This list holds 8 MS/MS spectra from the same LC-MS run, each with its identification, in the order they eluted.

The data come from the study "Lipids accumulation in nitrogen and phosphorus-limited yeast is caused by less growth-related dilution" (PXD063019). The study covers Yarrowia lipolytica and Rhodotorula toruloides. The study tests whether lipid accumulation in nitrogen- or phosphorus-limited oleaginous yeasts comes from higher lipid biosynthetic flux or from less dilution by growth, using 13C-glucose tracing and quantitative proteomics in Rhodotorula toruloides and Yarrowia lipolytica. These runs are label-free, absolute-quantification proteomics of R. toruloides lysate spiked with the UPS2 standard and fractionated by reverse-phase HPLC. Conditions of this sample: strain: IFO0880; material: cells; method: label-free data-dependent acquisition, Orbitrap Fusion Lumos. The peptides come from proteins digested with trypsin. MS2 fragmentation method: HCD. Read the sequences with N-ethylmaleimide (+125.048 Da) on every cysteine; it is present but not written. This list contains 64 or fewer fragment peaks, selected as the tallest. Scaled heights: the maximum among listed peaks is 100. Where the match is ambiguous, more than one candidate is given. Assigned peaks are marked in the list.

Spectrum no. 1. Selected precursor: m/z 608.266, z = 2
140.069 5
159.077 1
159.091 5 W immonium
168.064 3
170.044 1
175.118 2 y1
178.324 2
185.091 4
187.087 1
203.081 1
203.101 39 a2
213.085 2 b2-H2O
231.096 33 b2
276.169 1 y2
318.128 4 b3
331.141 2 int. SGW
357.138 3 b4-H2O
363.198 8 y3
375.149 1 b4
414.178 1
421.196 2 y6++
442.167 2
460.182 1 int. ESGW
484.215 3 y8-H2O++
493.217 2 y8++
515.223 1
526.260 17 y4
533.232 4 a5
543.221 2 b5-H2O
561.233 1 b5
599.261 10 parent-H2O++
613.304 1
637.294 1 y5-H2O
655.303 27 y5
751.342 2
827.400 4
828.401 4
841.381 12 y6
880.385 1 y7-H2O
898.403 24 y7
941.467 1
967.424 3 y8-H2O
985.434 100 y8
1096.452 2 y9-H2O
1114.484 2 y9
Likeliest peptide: TESGWEYSTR 0.99
PTMs: none | Calculated monoisotopic mass: 1214.5204 Da | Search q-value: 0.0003 | Measured neutral mass: 1214.517 Da

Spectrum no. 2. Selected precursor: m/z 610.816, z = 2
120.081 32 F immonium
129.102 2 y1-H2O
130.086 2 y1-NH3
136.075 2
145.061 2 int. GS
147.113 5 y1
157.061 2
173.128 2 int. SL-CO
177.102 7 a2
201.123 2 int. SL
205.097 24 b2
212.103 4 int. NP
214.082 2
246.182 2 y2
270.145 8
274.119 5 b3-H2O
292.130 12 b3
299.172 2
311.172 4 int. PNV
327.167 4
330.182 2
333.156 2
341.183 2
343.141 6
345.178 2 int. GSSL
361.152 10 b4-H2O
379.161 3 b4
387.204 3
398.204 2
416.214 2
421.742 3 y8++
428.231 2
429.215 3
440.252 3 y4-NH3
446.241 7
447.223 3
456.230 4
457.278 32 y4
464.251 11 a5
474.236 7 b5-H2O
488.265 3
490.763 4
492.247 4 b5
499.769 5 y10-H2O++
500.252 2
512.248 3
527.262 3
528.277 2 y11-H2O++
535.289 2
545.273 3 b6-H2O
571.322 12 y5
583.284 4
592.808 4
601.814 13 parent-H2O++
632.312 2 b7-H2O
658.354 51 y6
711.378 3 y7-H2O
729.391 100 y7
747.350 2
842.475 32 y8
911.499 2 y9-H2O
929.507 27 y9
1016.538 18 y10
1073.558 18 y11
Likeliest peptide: FGSSLASNPNVK 0.99
PTMs: none | Calculated monoisotopic mass: 1219.6197 Da | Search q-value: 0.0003 | Measured neutral mass: 1219.617 Da

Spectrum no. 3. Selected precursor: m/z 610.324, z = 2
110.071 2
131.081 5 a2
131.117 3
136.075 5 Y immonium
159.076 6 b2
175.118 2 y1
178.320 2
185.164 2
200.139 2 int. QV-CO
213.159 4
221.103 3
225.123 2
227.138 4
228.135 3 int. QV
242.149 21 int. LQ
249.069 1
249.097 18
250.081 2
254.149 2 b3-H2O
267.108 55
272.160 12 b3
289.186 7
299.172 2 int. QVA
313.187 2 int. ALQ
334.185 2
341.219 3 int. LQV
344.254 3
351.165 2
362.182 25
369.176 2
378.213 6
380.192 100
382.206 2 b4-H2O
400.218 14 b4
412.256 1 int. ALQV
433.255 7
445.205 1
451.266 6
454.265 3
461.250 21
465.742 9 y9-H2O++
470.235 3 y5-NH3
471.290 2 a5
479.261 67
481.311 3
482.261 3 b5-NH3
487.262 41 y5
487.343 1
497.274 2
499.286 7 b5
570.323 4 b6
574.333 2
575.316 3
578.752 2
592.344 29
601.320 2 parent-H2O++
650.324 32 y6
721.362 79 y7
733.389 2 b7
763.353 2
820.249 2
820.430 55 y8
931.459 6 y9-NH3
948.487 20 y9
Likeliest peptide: SALQVAYPAGSR 0.99
PTMs: none | Calculated monoisotopic mass: 1218.6357 Da | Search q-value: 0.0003 | Measured neutral mass: 1218.633 Da

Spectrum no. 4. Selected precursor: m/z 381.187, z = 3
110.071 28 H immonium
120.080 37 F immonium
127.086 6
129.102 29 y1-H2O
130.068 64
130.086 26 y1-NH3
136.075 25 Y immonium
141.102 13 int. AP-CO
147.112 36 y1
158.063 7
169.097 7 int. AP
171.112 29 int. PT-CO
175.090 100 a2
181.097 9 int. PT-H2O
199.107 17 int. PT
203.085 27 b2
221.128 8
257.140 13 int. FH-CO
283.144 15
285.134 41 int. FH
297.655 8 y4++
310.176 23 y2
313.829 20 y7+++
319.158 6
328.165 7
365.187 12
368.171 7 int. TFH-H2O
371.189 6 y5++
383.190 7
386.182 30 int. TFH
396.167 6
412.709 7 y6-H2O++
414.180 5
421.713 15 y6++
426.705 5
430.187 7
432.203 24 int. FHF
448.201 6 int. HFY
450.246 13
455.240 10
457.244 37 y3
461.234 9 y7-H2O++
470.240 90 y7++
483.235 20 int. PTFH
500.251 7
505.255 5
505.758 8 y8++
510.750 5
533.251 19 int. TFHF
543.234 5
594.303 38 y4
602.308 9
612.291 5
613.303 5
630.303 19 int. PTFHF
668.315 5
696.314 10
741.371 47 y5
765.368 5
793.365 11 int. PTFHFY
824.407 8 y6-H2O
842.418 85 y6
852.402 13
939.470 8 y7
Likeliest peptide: MAPTFHFYK 0.99
PTMs: none | Calculated monoisotopic mass: 1140.5426 Da | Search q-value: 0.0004 | Measured neutral mass: 1140.539 Da

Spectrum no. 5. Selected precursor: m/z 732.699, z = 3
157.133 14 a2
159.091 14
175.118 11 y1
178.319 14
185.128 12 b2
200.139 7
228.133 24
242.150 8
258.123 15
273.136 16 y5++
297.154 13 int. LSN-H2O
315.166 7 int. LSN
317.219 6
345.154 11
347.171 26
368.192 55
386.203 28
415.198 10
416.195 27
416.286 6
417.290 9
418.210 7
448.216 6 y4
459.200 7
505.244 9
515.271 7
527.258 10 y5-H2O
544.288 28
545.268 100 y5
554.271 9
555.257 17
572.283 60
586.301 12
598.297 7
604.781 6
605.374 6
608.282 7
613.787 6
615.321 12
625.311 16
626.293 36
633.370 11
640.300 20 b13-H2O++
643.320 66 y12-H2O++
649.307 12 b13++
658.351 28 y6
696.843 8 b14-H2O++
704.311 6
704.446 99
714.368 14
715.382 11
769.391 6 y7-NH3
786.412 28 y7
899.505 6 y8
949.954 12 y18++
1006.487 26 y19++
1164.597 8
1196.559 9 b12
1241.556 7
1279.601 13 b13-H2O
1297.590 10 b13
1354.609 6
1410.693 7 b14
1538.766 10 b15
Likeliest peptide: ALLSNEGHASSETLQIPSADR 0.90
PTMs: none | Calculated monoisotopic mass: 2195.0818 Da | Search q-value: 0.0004 | Measured neutral mass: 2195.075 Da

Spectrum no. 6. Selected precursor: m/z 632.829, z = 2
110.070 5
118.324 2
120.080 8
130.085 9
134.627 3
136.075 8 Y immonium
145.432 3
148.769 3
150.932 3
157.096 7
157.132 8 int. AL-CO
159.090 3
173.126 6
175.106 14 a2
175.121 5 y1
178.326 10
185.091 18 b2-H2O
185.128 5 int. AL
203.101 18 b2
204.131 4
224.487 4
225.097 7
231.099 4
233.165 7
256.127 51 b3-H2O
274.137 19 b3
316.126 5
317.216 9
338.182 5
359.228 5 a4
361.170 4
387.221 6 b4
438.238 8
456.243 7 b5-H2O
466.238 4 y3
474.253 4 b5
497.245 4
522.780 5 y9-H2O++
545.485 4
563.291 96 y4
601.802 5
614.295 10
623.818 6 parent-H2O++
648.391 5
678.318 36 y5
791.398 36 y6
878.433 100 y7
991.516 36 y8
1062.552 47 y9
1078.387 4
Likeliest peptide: TTALSLDPYQR 0.99
PTMs: none | Calculated monoisotopic mass: 1263.6459 Da | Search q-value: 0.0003 | Measured neutral mass: 1263.643 Da

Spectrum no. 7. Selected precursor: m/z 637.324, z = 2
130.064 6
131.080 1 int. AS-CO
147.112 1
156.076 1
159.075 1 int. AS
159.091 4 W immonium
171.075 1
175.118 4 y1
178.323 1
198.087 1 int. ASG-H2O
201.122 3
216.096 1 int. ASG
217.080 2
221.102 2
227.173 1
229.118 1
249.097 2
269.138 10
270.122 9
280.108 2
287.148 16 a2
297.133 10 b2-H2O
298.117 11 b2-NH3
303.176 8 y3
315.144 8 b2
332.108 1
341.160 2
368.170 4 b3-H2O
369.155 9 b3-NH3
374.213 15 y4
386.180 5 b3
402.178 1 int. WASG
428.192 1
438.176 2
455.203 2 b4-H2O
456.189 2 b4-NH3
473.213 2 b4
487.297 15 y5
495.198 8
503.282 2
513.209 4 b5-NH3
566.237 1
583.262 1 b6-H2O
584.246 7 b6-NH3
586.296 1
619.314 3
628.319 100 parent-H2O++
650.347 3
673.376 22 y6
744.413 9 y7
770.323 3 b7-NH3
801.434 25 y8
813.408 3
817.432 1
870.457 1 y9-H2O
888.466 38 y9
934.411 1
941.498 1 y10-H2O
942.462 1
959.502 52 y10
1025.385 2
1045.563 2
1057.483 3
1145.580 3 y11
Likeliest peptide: QWASGAWLAGAR 0.99
PTMs: none | Calculated monoisotopic mass: 1272.6364 Da | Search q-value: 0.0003 | Measured neutral mass: 1272.633 Da
Probably co-isolated: TDDEYFGDLAK/2 at m/z 637.28, with 147.112 y1 | 217.080 b2 | 332.108 b3 | 503.282 y5 | 650.347 y6 | 813.408 y7 | 1057.483 y9

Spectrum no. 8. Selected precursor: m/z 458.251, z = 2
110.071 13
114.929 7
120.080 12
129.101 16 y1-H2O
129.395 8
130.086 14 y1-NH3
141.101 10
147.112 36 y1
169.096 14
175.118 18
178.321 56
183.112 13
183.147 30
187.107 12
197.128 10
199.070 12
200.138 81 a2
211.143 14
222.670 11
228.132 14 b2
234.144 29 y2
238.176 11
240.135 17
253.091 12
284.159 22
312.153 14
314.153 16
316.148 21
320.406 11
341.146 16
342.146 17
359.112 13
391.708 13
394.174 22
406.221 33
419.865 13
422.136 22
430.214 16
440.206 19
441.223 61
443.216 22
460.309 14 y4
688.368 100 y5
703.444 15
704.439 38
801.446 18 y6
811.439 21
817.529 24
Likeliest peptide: NLCLLSK 0.95
PTMs: only the fixed ones | Calculated monoisotopic mass: 914.4895 Da | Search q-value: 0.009 | Measured neutral mass: 914.487 Da